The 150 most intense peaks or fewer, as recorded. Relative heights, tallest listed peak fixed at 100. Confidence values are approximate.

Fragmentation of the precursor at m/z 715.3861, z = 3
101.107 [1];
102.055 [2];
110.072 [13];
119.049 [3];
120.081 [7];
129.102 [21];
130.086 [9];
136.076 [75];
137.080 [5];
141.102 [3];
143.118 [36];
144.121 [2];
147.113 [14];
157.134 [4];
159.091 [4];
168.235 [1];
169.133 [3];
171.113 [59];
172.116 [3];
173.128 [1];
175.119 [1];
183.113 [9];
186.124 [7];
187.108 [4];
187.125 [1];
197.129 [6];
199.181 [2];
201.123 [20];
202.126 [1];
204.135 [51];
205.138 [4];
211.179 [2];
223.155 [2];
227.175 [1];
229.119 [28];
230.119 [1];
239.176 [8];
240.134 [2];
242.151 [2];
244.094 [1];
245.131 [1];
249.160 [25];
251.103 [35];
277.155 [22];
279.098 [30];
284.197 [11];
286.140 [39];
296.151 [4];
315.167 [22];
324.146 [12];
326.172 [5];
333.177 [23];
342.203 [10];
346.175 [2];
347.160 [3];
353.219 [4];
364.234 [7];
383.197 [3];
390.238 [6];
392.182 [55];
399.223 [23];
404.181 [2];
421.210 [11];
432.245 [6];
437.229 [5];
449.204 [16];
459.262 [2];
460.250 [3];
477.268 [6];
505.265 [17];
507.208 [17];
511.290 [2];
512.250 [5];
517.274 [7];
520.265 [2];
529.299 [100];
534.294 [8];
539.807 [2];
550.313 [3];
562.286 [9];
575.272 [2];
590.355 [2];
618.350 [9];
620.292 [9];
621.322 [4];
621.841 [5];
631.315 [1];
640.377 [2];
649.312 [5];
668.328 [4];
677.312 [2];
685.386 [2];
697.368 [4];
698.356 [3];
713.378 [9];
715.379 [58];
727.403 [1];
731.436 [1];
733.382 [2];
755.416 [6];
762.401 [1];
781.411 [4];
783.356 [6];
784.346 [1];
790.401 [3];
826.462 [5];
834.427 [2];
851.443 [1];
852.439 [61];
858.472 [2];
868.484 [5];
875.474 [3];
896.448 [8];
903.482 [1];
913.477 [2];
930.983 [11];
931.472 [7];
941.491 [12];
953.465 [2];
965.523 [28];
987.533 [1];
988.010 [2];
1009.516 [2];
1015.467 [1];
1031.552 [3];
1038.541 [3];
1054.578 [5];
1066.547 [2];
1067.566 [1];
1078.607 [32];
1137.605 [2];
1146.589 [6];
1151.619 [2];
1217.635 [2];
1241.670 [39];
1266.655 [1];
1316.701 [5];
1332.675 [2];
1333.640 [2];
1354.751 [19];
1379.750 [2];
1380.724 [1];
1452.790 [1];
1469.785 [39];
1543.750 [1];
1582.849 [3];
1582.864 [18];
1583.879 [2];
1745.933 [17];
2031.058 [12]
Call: LGLDYLDLYLIHWPVEGK, 99%
Modified residues: none | Molecular formula: C104H154N22O27 | Backbone bonds with an ion: 16 of 17 | Source protein: Uncharacterized oxidoreductase YtbE (ytbE, O34678) | Neutral mass: 2143.136 Da | Residues whose order the peaks leave open: H12-W13
Fragment matches:
- 101.107: imm K
- 102.055: imm E
- 110.072: imm H
- 129.102: y1-H2O
- 130.086: y1-NH3
- 136.076: imm Y
- 137.080: imm Y 13C
- 143.118: a2
- 144.121: a2 13C
- 147.113: y1
- 159.091: imm W
- 169.133: int PV-CO
- 171.113: b2
- 172.116: b2 13C
- 186.124: y2-H2O
- 187.108: y2-NH3
- 187.125: y2-H2O 13C
- 197.129: int PV
- 199.181: int LI-CO
- 201.123: int LD-CO
- 202.126: int LD-CO 13C
- 204.135: y2
- 205.138: y2 13C
- 227.175: int LI
- 229.119: int LD
- 230.119: int LD 13C
- 249.160: int YL-CO
- 251.103: int DY-CO
- 277.155: int YL
- 279.098: int DY
- 284.197: b3
- 286.140: int GLD
- 296.151: int HW-CO
- 315.167: y3-H2O
- 324.146: int HW
- 326.172: int PVE
- 333.177: y3
- 342.203: int LDL
- 364.234: int LIH
- 390.238: int LYL
- 392.182: int LDY
- 399.223: b4
- 432.245: y4
- 437.229: int IHW
- 449.204: int GLDY
- 505.265: int LDYL
- 507.208: int DYLD
- 511.290: y5-H2O
- 512.250: int WPVE
- 520.265: int HWPV
- 529.299: y5
- 534.294: a5
- 539.807: y9++
- 550.313: int LIHW
- 562.286: b5
- 697.368: y6-H2O
- 698.356: y6-NH3
- 762.401: a7
- 790.401: b7
- 834.427: y7-H2O
- 852.439: y7
- 903.482: b8
- 930.983: y15++
- 965.523: y8
- 1066.547: b9
- 1078.607: y9
- 1241.670: y10
- 1354.751: y11
- 1469.785: y12
- 1582.864: y13
- 1583.879: y13 13C
- 1745.933: y14
- 2031.058: y17

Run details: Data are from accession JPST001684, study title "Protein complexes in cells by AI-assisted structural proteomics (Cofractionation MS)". Sample from Bacillus subtilis subsp. subtilis str. 168. Protein cleavage by trypsin. Data acquired on Q Exactive.